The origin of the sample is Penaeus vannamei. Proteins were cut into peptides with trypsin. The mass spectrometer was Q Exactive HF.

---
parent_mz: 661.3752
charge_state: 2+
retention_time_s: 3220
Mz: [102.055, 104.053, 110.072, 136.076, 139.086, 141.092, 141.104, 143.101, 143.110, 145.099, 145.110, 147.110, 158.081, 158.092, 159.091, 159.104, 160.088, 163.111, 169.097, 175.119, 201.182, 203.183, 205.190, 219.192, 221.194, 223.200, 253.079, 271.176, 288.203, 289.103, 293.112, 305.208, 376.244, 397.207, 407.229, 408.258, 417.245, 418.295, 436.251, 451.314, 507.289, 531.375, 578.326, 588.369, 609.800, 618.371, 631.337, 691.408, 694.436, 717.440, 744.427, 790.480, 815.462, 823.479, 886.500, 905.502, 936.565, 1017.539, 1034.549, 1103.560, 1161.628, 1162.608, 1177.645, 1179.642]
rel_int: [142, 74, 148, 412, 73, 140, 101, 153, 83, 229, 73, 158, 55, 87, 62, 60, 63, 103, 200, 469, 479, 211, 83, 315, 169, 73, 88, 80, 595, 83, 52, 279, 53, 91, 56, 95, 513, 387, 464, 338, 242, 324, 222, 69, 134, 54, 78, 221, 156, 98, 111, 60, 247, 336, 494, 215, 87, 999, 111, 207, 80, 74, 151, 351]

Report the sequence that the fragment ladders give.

Given a precursor m/z of 661.3752 and a charge of 2+, the neutral mass equals 1320.736 Da.

The y series goes from the C-terminus, and its starting value is water plus a proton (19.018):
y1 175.119: +156.101 = R
y2 288.203: +113.084 = L/I
y3 417.245: +129.042 = E
y5 631.337: +214.092 = a gap that could be D + V
y6 744.427: +113.090 = L/I
y7 815.462: +71.035 = A
y8 886.500: +71.038 = A
Step from the last y ion to MH+: 435.24 = M with the terminal +304.21

Reading the b ions from the N-terminus, with a proton (1.007) as the start:
b1 436.251: +435.244 = M with the terminal +304.21
b2 507.289: +71.038 = A
b3 578.326: +71.037 = A
b4 691.408: +113.082 = L/I
b5 790.480: +99.072 = V
b6 905.502: +115.022 = D
b7 1034.549: +129.047 = E
Delta (MH+ - H2O - last b): 269.18 = a gap that could be L/I + R

The matched sequence, (+304.21)-MAALVDELR, has a theoretical mass of 1320.738 Da. Telling L from I takes more than these masses.

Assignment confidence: 99%
Ion assignments: [(288.20, "y2"), (417.25, "y3"), (886.50, "y8"), (175.12, "y1"), (436.25, "b1"), (815.46, "y7"), (507.29, "b2"), (578.33, "b3"), (691.41, "b4"), (905.50, "b6"), (102.06, "immonium E"), (1034.55, "b7"), (744.43, "y6"), (408.26, "a1"), (158.09, "y1-NH3"), (271.18, "y2-NH3"), (631.34, "y5"), (104.05, "immonium M"), (790.48, "b5")]